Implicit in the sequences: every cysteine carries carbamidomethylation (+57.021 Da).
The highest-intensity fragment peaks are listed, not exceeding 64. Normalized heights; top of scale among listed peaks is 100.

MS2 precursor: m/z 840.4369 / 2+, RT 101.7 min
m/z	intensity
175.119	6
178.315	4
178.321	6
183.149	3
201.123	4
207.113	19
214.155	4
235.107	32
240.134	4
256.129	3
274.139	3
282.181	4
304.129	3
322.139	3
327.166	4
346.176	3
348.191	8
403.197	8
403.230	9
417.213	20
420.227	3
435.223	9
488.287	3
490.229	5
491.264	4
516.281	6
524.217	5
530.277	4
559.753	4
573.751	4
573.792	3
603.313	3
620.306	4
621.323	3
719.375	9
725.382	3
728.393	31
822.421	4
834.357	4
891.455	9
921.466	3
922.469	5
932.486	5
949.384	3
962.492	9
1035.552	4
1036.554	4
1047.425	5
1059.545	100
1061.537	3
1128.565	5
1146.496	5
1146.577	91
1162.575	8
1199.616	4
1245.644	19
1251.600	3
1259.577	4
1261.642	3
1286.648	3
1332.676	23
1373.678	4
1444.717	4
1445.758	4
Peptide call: AYLSVSPAYPIDVER (confidence 99%)
Molecular formula: C77H118N18O24
Explained intensity: 72%
Backbone bonds with an ion: 10 of 14
Neutral mass: 1678.859 Da
Matched peaks: 175.12 [y1 +R]; 403.23 [y3 +VE]; 728.39 [y6 +PID]; 891.46 [y7 +Y]; 962.49 [y8 +A]; 1059.55 [y9 +P]; 530.28 [y9²⁺]; 1146.58 [y10 +S]; 573.79 [y10²⁺]; 1245.64 [y11 +V]; 1332.68 [y12 +S]; 1445.76 [y13 +L]; 235.11 [b2 +AY]; 348.19 [b3 +L]; 435.22 [b4 +S]; 621.32 [b6 +VS]; 1128.57 [y10-H2O]; 417.21 [b4-H2O]; 516.28 [b5-H2O]; 603.31 [b6-H2O]; 207.11 [a2]; 201.12 [internal LS]; 256.13 [internal SPA]; 274.14 [internal SVS]

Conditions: Experimental condition: organism: Homo sapiens; method: Orbitrap Fusion Lumos, trypsin digest, EThcD. The protease used was trypsin. Frag. method: HCD.